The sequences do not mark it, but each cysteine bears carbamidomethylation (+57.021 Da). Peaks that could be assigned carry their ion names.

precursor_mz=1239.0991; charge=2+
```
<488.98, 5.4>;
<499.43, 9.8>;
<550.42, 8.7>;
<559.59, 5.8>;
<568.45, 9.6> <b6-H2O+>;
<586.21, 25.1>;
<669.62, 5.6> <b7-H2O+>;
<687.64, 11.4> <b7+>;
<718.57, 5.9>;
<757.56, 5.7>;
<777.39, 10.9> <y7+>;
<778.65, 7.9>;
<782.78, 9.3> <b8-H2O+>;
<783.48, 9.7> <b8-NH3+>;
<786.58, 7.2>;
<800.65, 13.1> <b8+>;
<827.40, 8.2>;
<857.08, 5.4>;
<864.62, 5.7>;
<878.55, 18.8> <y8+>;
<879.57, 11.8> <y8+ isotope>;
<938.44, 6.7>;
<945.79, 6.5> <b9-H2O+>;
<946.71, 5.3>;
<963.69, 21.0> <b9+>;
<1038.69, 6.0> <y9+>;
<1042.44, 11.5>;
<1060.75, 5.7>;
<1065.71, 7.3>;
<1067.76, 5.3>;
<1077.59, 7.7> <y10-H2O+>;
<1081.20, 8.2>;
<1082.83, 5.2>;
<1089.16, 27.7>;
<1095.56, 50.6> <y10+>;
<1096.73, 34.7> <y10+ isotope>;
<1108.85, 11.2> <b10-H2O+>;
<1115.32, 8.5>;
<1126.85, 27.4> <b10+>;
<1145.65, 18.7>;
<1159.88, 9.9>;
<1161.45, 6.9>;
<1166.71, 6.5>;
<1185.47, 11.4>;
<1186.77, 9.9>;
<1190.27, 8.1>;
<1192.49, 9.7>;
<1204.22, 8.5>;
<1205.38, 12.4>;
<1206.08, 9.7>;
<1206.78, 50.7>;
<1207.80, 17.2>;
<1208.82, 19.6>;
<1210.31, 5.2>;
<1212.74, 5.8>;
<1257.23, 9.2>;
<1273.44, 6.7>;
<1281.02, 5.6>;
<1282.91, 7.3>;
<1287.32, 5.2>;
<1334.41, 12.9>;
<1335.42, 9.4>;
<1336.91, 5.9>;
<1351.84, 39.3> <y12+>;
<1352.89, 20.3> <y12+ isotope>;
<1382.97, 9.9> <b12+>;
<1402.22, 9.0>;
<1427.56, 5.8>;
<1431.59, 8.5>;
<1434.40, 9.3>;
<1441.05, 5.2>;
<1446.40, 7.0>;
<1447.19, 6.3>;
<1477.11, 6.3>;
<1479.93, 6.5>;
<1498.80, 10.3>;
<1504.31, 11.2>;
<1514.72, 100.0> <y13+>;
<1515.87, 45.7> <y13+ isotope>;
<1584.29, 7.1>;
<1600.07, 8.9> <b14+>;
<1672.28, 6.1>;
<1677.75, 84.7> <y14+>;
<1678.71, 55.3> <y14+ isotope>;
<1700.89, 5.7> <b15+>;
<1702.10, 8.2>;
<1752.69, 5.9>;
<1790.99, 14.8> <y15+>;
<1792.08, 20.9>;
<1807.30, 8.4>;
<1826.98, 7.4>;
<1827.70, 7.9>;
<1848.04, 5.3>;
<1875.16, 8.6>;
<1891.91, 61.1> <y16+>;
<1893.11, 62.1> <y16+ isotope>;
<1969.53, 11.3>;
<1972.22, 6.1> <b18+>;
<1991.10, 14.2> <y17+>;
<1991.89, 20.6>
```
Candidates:
1) TSLGKVTLYYQQGCTSALNCGR, confident, 99%
Formula: C104H169N31O35S2; Calculated monoisotopic mass: 2476.1839 Da; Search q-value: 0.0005; Order taken from the database: T1-K5, S16-L18, N19-R22

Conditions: The origin of the sample is Gallus gallus. Sample details: strain: Lohmann Tradition laying hens; material: egg vitelline membrane; time: 28 days storage; treatment: storage at 4 °C. Cleavage enzyme: trypsin. Mass spectrometer: LTQ Orbitrap Velos. Expect fragment mass errors of up to 0.5 m/z.